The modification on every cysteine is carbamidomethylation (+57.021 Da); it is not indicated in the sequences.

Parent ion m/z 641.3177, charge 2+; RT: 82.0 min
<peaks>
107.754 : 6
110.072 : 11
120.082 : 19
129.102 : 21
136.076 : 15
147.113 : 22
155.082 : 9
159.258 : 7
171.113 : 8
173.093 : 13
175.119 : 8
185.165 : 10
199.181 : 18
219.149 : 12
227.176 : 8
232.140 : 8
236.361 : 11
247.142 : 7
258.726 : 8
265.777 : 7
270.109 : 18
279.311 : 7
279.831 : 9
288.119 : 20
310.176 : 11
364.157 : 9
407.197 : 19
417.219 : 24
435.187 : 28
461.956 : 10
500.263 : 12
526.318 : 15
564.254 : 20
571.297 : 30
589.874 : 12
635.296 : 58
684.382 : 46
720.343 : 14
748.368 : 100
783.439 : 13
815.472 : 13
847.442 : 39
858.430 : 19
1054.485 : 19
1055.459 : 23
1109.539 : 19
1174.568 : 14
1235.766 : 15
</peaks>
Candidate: ATDFVLAM[+15.9949]GQGR
Est. probability: 0.99
Elemental formula: C54H88N16O18S; Error: +2.0 ppm; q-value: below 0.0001; Residues the ladder does not order: A1-T2, G9-Q10
Peak annotations: 175.12 -> y1+; 232.14 -> y2+; 417.22 -> y4+; 564.25 -> y5+; 635.30 -> y6+; 748.37 -> y7+; 847.44 -> y8+; 1109.54 -> y10+; 173.09 -> b2+; 288.12 -> b3+; 435.19 -> b4+; 571.30 -> y6-CH4SO+; 684.38 -> y7-CH4SO+; 155.08 -> b2-H2O+; 270.11 -> b3-H2O+; 858.43 -> b9-CH4SO+; 219.15 -> FV-CO internal; 247.14 -> FV internal; 120.08 -> immonium F

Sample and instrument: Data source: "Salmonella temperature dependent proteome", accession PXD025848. The sample comes from Salmonella enterica subsp. enterica serovar Typhimurium str. 14028S. Sample details: strain: 14028s (NCTC 12023); genotype: wild type; material: whole cell lysate; treatment: growth temperature 20 °C; medium: LB medium. Proteins were cut into peptides with trypsin. Acquisition instrument: Q Exactive.